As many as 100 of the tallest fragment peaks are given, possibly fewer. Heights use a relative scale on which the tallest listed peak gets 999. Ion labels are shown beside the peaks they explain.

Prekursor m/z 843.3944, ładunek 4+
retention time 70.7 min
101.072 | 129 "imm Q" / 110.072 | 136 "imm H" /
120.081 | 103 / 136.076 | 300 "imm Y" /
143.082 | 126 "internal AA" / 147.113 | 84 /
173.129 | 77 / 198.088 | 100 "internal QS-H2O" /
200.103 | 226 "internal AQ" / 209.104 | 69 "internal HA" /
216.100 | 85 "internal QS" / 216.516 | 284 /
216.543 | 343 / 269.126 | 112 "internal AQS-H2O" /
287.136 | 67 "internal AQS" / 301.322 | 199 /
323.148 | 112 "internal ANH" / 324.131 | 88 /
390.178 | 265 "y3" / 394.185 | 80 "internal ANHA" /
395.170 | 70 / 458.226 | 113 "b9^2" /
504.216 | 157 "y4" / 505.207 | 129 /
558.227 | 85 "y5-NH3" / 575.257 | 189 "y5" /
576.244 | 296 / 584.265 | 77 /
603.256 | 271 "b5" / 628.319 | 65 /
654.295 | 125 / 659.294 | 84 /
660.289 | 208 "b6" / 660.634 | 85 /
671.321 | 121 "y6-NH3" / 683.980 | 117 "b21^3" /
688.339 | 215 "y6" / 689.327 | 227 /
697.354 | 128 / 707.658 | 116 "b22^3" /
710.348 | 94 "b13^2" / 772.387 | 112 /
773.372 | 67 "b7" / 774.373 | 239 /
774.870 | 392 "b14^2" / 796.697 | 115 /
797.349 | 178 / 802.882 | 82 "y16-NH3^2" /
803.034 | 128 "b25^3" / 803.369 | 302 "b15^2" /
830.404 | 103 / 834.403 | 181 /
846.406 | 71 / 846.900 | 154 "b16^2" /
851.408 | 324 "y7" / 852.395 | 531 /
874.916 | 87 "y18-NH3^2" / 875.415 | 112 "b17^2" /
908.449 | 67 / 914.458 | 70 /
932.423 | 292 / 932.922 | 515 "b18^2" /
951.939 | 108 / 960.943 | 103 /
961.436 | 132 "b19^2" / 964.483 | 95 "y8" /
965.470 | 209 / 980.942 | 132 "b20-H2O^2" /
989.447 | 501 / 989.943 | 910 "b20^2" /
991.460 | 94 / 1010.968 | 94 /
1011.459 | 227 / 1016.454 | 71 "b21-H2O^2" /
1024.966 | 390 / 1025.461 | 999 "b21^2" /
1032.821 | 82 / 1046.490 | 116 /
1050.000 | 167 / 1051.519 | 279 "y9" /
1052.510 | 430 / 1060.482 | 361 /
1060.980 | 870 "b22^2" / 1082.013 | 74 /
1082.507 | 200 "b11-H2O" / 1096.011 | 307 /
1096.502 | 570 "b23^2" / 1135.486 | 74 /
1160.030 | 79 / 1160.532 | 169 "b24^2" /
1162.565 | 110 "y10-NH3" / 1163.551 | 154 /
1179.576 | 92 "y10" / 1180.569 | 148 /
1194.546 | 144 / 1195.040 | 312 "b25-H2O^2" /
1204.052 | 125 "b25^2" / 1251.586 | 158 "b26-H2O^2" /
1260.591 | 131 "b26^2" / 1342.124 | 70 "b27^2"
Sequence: RAEMN(+0.98)GLAAQGRYEGSGDGGAAAQSLYIANHAY [0.55]; RAEMNGLAAQGRYEGSGDGGAAAQSLYIAN(+0.98)HAY [0.40]
The fragments leave the site open.
Source protein: Fructose-bisphosphate aldolase C (Aldoc, P05063) | Species: Mus musculus | Observed mass: 3369.548 Da

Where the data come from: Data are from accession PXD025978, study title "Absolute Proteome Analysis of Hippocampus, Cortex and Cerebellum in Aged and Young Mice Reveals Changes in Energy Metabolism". Organism: Mus musculus. Conditions of this sample: strain: C57BL/10J; extract: SDS lysate, MED FASP LysC and trypsin digest. The proteins were cleaved with trypsin. MS2 spectra: HCD, acquired on Q Exactive HF.